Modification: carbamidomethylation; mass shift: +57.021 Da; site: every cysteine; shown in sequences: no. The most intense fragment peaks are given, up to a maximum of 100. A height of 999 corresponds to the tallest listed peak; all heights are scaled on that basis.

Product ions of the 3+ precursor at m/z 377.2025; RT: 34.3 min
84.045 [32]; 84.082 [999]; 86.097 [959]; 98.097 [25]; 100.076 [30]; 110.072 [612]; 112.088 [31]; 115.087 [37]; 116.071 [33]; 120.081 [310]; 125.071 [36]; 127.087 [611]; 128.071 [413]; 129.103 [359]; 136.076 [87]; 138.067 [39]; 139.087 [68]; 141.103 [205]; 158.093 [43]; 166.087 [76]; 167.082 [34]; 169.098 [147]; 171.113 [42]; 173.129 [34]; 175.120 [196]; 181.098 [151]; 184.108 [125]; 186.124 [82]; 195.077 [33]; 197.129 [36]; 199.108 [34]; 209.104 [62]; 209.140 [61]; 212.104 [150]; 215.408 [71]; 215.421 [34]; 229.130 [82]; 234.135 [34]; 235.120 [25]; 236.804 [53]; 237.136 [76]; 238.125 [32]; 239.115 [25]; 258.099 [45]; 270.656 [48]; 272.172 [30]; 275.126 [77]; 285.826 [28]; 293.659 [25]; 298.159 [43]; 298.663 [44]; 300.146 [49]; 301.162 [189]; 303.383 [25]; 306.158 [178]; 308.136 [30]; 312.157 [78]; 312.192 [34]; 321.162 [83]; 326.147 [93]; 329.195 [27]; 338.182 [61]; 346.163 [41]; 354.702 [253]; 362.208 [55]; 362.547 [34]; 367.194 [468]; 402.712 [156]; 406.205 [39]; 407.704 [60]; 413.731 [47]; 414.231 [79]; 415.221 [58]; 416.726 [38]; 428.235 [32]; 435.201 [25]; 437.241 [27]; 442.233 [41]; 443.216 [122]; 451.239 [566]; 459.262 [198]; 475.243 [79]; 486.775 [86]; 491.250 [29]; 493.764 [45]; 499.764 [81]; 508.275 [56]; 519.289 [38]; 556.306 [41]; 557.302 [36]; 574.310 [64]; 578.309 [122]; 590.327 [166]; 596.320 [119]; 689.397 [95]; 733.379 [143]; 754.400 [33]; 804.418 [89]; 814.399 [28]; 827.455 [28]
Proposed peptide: no confident match

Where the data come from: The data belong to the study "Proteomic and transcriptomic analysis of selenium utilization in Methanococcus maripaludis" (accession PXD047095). Sample from Methanococcus maripaludis. Conditions of this sample: strain: JJ (DSM 2067); genome: CP026606; material: cells; medium: McSe medium. Digestion enzyme: trypsin. Fragmentation: HCD; instrument: Q Exactive.